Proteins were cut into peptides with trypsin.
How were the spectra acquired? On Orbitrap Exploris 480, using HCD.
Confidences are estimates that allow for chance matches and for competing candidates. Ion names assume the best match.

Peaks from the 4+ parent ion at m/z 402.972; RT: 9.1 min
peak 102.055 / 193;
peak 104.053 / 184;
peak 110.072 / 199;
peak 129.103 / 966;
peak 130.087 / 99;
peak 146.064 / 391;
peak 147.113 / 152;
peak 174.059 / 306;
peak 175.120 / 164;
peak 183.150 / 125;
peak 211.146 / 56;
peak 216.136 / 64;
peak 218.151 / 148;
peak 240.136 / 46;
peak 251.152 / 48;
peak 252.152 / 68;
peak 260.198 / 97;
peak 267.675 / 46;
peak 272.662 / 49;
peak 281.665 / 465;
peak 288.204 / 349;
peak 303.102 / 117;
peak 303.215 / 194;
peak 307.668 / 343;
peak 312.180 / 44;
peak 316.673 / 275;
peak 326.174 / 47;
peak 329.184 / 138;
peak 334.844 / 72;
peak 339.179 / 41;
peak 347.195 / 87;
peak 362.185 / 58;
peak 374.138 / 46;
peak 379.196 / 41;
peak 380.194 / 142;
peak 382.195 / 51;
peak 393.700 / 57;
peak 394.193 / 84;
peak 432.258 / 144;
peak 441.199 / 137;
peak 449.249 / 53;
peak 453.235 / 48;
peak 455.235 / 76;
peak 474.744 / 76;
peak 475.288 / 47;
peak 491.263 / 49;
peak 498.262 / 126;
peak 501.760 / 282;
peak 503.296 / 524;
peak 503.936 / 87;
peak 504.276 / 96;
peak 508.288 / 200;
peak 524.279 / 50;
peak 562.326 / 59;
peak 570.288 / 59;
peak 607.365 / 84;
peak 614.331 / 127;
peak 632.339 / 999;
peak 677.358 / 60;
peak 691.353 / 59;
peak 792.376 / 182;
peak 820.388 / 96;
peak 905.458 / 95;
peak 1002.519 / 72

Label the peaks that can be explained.
147.11 (y1 +K) | 218.15 (y2 +A) | 347.20 (y3 +E) | 475.29 (y4 +K) | 562.33 (y5 +S) | 281.67 (y5^2) | 677.36 (y6 +D) | 339.18 (y6^2) | 792.38 (y7 +D) | 905.46 (y8 +L) | 453.24 (y8^2) | 1002.52 (y9 +P) | 501.76 (y9^2) | 334.84 (y9^3) | 570.29 (y10^2 +H) | 691.35 (y12^2 +EI) | 503.94 (y13^3 +K) | 607.37 (b5) | 524.28 (b9^2) | 129.10 (y1-H2O) | 130.09 (y1-NH3) | 329.18 (y3-H2O) | 272.66 (y5-H2O^2) | 211.15 (b2-NH3) | 326.17 (PLD internal) | 362.19 (EIH-H2O internal) | 380.19 (EIH internal) | 441.20 (PLDD internal) | 508.29 (KEIH internal) | 102.06 (Imm-E) | 110.07 (Imm-H)

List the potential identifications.
VKEIHPLDDSKEAK - 99%

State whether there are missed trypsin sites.
2, on the C-terminal side of K2 and K11.

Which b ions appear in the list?
b5 and b9.

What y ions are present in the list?
y1, y2, y3, y4, y5, y6, y7, y8, y9, y10, y12 and y13.